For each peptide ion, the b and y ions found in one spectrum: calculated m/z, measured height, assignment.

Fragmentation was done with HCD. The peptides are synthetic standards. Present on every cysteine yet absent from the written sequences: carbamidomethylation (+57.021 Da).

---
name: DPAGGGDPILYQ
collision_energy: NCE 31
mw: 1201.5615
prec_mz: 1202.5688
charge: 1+
mz: [147.076, 213.087, 284.124, 310.140, 341.146, 398.167, 455.188, 570.215, 633.361, 667.268, 780.352, 893.436, 1056.500]
I: [19, 10, 20, 13, 10, 14, 91, 100, 41, 26, 56, 37, 15]
ann: ["y1", "b2", "b3", "y2", "b4", "b5", "b6", "b7", "y5", "b8", "b9", "b10", "b11"]

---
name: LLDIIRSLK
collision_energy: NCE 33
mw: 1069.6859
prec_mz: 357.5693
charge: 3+
mz: [147.113, 227.175, 260.197, 308.711, 342.202, 347.229, 365.253, 422.766, 479.308, 503.330, 616.414, 729.498, 811.504, 844.525]
I: [51, 6, 14, 6, 7, 9, 18, 18, 14, 31, 100, 44, 9, 84]
ann: ["y1", "b2", "y2", "y5 2+", "b3", "y3", "y6 2+", "y7 2+", "y8 2+", "y4", "y5", "y6", "b7", "y7"]

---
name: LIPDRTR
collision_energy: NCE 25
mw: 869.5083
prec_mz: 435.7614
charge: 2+
mz: [175.119, 227.175, 276.167, 322.677, 379.219, 432.268, 644.347, 696.404]
I: [3, 14, 1, 100, 9, 6, 51, 2]
ann: ["y1", "b2", "y2", "y5 2+", "y6 2+", "y3", "y5", "b6"]

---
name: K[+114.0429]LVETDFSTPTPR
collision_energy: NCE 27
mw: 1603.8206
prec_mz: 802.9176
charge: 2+
mz: [175.119, 272.172, 356.229, 373.219, 455.298, 470.272, 571.320, 584.340, 658.352, 685.388, 800.415, 805.420, 920.447, 947.483, 1021.495, 1034.515, 1135.563, 1150.537, 1232.616, 1249.606, 1362.690]
I: [2, 6, 29, 1, 45, 19, 10, 13, 12, 6, 6, 18, 16, 5, 42, 3, 6, 77, 2, 100, 16]
ann: ["y1", "y2", "b2", "y3", "b3", "y4", "y5", "b4", "y6", "b5", "b6", "y7", "y8", "b7", "y9", "b8", "b9", "y10", "b10", "y11", "y12"]

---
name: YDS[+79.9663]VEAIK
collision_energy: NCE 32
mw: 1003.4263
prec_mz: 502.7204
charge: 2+
mz: [147.113, 260.197, 279.098, 331.234, 446.096, 460.277, 559.345, 674.207, 726.343, 745.244, 841.370]
I: [100, 50, 52, 62, 13, 64, 35, 7, 40, 3, 34]
ann: ["y1", "y2", "b2", "y3", "b3", "y4", "y5", "b5", "y6", "b6", "y7"]

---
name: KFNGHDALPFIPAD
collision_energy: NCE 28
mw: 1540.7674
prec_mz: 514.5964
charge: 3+
mz: [134.045, 205.082, 302.135, 385.683, 415.219, 442.225, 490.751, 564.285, 620.827, 669.354, 704.872, 770.358, 883.442, 1127.563]
I: [8, 5, 100, 2, 1, 8, 28, 83, 50, 2, 2, 2, 16, 13]
ann: ["y1", "y2", "y3", "b7 2+", "y4", "b8 2+", "b9 2+", "b10 2+", "b11 2+", "b12 2+", "b13 2+", "b7", "b8", "b10"]

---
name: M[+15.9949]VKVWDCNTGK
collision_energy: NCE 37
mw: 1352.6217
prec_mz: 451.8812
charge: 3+
mz: [147.113, 188.107, 204.134, 247.111, 305.182, 375.206, 388.194, 419.225, 474.274, 554.266, 579.255, 660.354, 694.282, 775.381, 880.362, 979.430]
I: [66, 6, 100, 21, 96, 10, 4, 60, 26, 7, 88, 6, 63, 7, 39, 18]
ann: ["y1", "b3 2+", "y2", "b2", "y3", "b3", "b6 2+", "y4", "b4", "y9 2+", "y5", "b5", "y6", "b6", "y7", "y8"]

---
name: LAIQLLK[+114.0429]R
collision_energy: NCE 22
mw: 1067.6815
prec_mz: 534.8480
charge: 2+
mz: [175.119, 185.128, 298.213, 386.245, 417.257, 426.271, 442.787, 478.306, 530.341, 539.355, 643.425, 652.439, 771.484, 884.568, 894.577, 955.605]
I: [16, 27, 21, 13, 27, 26, 100, 13, 65, 28, 62, 12, 79, 20, 12, 6]
ann: ["y1", "b2", "b3", "y5 2+", "y2", "b4", "y6 2+", "y7 2+", "y3", "b5", "y4", "b6", "y5", "y6", "b7", "y7"]